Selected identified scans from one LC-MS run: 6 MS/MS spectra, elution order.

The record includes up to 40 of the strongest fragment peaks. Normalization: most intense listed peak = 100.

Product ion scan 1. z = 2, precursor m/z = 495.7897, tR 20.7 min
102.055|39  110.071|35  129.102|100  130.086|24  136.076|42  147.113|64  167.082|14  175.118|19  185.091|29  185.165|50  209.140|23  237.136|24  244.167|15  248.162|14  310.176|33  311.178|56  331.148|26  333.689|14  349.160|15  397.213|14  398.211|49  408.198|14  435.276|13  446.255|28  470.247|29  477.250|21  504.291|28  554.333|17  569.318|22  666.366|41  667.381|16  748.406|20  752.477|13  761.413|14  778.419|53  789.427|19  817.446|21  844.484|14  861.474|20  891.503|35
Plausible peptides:
* VLQRPSYK (confidence 0.99)
Ions assigned: {"y1-H2O": 129.10, "y1": 147.11, "y6": 778.42, "a2": 185.17, "imm Y": 136.08, "y7": 891.50, "y2": 310.18, "y7(2+)": 446.26, "y1-NH3": 130.09}

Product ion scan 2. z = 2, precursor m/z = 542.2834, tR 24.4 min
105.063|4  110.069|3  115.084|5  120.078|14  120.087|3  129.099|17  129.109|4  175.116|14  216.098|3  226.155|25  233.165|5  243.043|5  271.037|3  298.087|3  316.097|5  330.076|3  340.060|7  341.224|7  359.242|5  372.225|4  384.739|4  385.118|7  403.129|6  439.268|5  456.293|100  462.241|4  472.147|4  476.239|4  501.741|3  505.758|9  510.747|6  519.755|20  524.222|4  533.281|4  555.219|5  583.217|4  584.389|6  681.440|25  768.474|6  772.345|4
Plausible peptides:
* C[+125.0477]SSPKPALR (confidence 0.90)
Ions assigned: {"y4": 456.29, "int PK": 226.16, "y6": 681.44, "b3-H2O": 385.12, "y6(2+)": 341.22, "b3": 403.13, "y7": 768.47, "y5": 584.39, "y3": 359.24, "b2": 316.10, "y4-NH3": 439.27, "parent-H2O(2+)": 533.28, "y7(2+)": 384.74, "b2-H2O": 298.09}

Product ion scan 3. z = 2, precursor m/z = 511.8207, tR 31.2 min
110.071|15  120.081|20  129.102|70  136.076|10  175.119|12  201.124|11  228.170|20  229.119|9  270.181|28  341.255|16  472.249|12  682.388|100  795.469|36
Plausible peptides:
* VKLPLPAER (confidence 0.99)
Ions assigned: {"y6": 682.39, "y7": 795.47, "b2": 228.17, "b3": 341.26, "y1": 175.12, "y4": 472.25}

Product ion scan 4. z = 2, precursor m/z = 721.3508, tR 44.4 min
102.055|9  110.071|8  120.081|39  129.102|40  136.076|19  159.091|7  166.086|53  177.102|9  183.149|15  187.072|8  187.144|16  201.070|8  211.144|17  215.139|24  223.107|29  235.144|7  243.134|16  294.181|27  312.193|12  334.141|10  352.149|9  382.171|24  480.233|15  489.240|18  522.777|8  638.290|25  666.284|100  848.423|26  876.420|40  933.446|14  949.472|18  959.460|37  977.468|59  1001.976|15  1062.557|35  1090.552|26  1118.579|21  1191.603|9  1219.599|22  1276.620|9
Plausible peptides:
* DRSSGYPLTIEGF (confidence 0.99)
Ions assigned: {"b6": 666.28, "b9": 977.47, "y1": 166.09, "b8": 876.42, "imm F": 120.08, "b9-H2O": 959.46, "a10": 1062.56, "y2": 223.11, "int PLT-H2O": 294.18, "a8": 848.42, "b10": 1090.55, "a6": 638.29, "int LT": 215.14, "b7(2+)": 382.17, "b11": 1219.60, "imm Y": 136.08, "a9": 949.47, "b9(2+)": 489.24, "int PL": 211.14, "int IE": 243.13, "int LT-CO": 187.14, "b9-H2O(2+)": 480.23, "int PL-CO": 183.15, "int PLT": 312.19, "y3-H2O": 334.14, "b12": 1276.62, "imm E": 102.06, "y3": 352.15, "a11": 1191.60, "int EG": 187.07}

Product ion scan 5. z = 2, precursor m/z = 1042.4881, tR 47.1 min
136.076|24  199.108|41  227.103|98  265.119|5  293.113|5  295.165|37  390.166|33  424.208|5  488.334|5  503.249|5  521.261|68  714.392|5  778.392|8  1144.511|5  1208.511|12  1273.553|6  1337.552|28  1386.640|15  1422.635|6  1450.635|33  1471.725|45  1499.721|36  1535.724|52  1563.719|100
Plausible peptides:
* RVFIM[+15.9949]DSC[+125.0477]DELIPEYL (confidence 0.90)
Ions assigned: {"b12": 1563.72, "int PE": 227.10, "y4": 521.26, "a12": 1535.72, "int PE-CO": 199.11, "y2": 295.17, "b12-CH4SO": 1499.72, "b11": 1450.64, "int PEY": 390.17, "b10": 1337.55, "imm Y": 136.08, "b11-CH4SO": 1386.64, "b9": 1208.51, "b6": 778.39, "a11": 1422.64, "b10-CH4SO": 1273.55, "int EY-CO": 265.12, "b9-CH4SO": 1144.51, "y3": 424.21, "b6-CH4SO": 714.39, "y4-H2O": 503.25, "int EY": 293.11}

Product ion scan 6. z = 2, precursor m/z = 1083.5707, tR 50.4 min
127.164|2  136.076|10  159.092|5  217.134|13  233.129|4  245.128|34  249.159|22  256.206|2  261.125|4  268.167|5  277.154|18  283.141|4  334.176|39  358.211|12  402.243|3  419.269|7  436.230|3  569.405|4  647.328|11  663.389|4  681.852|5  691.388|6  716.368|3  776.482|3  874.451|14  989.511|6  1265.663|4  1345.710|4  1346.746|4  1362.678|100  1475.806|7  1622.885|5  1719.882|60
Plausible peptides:
* YIGLPFIPYLDNLPNFNR (confidence 0.90)
Ions assigned: {"y11": 1362.68, "y14": 1719.88, "b3": 334.18, "int PF": 245.13, "a2": 249.16, "b2": 277.15, "y7": 874.45, "int PF-CO": 217.13, "int LPF": 358.21, "y5": 647.33, "imm Y": 136.08, "int GLP": 268.17, "int PY": 261.13, "int PY-CO": 233.13, "y3": 436.23}

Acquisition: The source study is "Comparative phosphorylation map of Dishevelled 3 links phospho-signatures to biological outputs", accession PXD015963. The sample was sourced from Homo sapiens. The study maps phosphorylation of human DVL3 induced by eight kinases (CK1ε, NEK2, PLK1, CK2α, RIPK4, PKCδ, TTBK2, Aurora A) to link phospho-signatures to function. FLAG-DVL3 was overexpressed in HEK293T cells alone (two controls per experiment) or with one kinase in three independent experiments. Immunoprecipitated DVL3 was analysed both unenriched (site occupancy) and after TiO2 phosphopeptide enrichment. FLAG-DVL3 immunoprecipitation, SDS-PAGE band excision, trypsin then chymotrypsin in-gel digestion; 1/10 analysed directly, 9/10 TiO2 phosphopeptide enriched; nanoLC C18 65 min gradient, Orbitrap Elite top10 DDA with HCD. Recorded for this sample: strain: HEK293T; material: cells, anti-FLAG immunoprecipitate (DVL3 gel band); genotype: FLAG-DVL3 overexpression; treatment: PLK1 co-expression; extract: unenriched digest. The enzyme used for digestion was trypsin. Fragmentation: HCD; instrument: LTQ Orbitrap Elite.